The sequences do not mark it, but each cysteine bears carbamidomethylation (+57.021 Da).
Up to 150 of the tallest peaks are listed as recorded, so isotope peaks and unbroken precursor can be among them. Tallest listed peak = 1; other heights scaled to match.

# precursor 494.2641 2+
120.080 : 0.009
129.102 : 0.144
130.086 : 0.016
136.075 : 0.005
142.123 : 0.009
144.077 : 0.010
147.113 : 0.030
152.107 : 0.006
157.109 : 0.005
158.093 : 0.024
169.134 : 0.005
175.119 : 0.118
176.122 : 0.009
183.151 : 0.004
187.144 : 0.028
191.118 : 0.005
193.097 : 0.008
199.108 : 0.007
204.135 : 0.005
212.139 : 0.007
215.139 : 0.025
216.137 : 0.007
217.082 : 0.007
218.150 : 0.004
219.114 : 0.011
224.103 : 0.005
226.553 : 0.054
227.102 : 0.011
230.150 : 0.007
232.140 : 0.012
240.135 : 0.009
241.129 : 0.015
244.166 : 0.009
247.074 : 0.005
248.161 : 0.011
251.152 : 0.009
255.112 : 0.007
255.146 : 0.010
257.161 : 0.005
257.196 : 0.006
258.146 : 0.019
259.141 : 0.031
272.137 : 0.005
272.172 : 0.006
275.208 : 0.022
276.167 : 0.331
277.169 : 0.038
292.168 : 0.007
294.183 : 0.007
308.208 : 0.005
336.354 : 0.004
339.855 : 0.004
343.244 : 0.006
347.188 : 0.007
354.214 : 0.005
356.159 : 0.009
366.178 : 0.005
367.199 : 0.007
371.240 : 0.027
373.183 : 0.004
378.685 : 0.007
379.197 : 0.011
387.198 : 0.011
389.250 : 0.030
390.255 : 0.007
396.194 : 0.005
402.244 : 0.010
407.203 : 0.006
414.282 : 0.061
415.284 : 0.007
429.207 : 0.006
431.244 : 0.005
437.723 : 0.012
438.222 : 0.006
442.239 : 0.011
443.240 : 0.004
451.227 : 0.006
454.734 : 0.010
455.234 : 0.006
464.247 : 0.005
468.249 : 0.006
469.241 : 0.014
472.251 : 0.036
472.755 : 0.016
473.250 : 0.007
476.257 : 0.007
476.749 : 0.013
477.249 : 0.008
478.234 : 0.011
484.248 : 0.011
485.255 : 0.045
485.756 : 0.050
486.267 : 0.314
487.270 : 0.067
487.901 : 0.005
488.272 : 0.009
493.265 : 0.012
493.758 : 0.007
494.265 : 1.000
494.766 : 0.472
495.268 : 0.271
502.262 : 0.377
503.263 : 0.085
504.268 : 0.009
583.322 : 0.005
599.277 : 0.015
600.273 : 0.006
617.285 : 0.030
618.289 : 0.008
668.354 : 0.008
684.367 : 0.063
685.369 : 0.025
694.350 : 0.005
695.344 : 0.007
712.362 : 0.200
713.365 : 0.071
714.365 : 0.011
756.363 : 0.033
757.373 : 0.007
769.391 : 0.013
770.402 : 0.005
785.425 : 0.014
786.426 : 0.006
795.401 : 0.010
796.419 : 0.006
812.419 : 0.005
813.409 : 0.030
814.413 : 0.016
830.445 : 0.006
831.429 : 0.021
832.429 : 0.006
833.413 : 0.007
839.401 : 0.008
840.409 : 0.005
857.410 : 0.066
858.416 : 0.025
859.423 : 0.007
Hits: {"LTRDPETR": 0.99}
Chemical formula: C40H70N14O15; Calculated monoisotopic mass: 986.5145 Da; Error: -0.9 ppm; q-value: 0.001; Order taken from the database: none
What each peak is:
157.109 → y1-H2O
158.093 → y1-NH3
175.119 → y1
176.122 → y1 isotope
187.144 → a2
199.108 → internal PE-CO
215.139 → b2
227.102 → internal PE
259.141 → y2-NH3
272.137 → internal RD
276.167 → y2
277.169 → y2 isotope
343.244 → a3
354.214 → b3-NH3
371.240 → b3
373.183 → internal TRD
378.685 → y6-NH3^2
387.198 → y6^2
429.207 → y7-NH3^2
437.723 → y7^2
438.222 → y7^2 isotope
469.241 → b4-NH3
484.248 → y4-H2O
485.255 → precursor-H2O^2
485.756 → precursor-NH3^2
486.267 → b4
487.270 → b4 isotope
488.272 → b4 2nd isotope
494.265 → precursor^2
494.766 → precursor^2 isotope
495.268 → precursor^2 2nd isotope
502.262 → y4
503.263 → y4 isotope
504.268 → y4 2nd isotope
583.322 → b5
599.277 → y5-H2O
617.285 → y5
618.289 → y5 isotope
684.367 → a6
685.369 → a6 isotope
694.350 → b6-H2O
712.362 → b6
713.365 → b6 isotope
714.365 → b6 2nd isotope
756.363 → y6-NH3
757.373 → y6-NH3 isotope
795.401 → b7-H2O
813.409 → b7
814.413 → b7 isotope
857.410 → y7-NH3
858.416 → y7-NH3 isotope
859.423 → y7-NH3 2nd isotope

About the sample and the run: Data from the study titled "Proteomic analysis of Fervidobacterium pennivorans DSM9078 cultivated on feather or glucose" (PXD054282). Sampled organism(s): Fervidobacterium pennivorans DSM 9078. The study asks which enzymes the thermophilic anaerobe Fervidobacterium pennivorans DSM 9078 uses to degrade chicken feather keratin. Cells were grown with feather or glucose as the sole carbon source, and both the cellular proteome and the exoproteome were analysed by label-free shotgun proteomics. The sample: strain: DSM 9078; genome: CP003260. Proteins were proteolysed with trypsin. Data were collected on Orbitrap Exploris 480.